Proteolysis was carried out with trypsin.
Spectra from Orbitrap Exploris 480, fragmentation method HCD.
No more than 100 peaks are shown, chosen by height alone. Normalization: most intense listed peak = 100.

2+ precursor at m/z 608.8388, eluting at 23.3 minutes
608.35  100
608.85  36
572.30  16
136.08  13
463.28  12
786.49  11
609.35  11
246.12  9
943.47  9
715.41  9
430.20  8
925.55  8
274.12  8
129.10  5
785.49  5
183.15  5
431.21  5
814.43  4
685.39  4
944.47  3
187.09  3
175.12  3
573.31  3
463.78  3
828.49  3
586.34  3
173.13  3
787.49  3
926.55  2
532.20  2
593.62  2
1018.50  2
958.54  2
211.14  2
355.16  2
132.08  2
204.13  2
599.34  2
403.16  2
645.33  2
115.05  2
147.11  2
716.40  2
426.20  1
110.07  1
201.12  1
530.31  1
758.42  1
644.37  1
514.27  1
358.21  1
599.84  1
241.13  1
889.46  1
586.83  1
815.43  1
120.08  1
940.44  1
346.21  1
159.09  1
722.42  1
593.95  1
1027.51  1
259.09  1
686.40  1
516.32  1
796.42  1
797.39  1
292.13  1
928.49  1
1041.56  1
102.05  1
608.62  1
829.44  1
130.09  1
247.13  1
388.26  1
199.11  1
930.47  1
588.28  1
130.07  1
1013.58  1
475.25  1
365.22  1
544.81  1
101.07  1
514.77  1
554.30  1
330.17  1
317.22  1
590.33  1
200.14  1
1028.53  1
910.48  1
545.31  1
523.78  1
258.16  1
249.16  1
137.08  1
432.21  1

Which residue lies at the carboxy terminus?
K = lysine.

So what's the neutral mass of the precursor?
1215.663 Da. Working: subtract the proton mass 1.00728 from the m/z, then multiply by 2.

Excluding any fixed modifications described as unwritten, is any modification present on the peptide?
No, there is none to report.

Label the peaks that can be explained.
147.11	y1
204.13	y2
317.22	y3
388.26	y4
516.32	y5
644.37	y6
715.41	y7
358.21	y7 2+
828.49	y8
925.55	y9
463.28	y9 2+
544.81	y10 2+
292.13	b3
129.10	y1-H2O
130.09	y1-NH3
274.12	b3-H2O
101.07	a2
136.08	imm(Y)
137.08	imm(Y) iso1
463.78	y9 2+ iso1
545.31	y10 2+ iso1
926.55	y9 iso1

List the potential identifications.
#1 AGYPIAQQALGK (confident)
Looks chimeric with: SWEEIPEQAK (2+, m/z 608.80): y3 346.21, b3 403.16, y4 475.25, b4 532.20, y5 572.30, y6 685.39, y7 814.43, y8 943.47